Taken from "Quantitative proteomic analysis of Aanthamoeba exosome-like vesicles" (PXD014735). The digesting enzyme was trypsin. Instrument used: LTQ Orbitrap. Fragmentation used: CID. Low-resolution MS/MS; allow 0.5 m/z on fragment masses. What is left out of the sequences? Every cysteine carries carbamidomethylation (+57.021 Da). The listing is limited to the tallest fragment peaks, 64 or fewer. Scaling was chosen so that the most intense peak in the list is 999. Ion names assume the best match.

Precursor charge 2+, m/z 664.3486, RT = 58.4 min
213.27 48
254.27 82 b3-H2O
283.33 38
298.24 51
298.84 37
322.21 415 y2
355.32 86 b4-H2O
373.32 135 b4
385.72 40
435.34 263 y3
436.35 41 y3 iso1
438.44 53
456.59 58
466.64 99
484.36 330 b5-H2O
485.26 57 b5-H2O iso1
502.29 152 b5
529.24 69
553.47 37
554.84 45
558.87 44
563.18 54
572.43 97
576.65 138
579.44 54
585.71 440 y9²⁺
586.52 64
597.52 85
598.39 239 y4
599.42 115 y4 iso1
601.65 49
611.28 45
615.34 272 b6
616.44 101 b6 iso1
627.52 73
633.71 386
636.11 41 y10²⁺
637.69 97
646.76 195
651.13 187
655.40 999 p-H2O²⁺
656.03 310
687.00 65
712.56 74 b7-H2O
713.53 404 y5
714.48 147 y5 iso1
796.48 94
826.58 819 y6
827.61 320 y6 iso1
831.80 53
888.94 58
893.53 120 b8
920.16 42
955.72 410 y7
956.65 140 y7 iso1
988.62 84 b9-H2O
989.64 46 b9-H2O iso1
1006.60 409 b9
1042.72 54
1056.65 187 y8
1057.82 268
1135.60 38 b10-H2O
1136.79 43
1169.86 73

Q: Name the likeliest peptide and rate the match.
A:
1) GTLTEIDYLFR (prob. 99%)

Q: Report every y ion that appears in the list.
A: y2, y3, y4, y5, y6, y7, y8, y9 and y10.

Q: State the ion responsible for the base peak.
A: The ion p-H2O²⁺ accounts for m/z 655.40: the whole peptide after loss of water.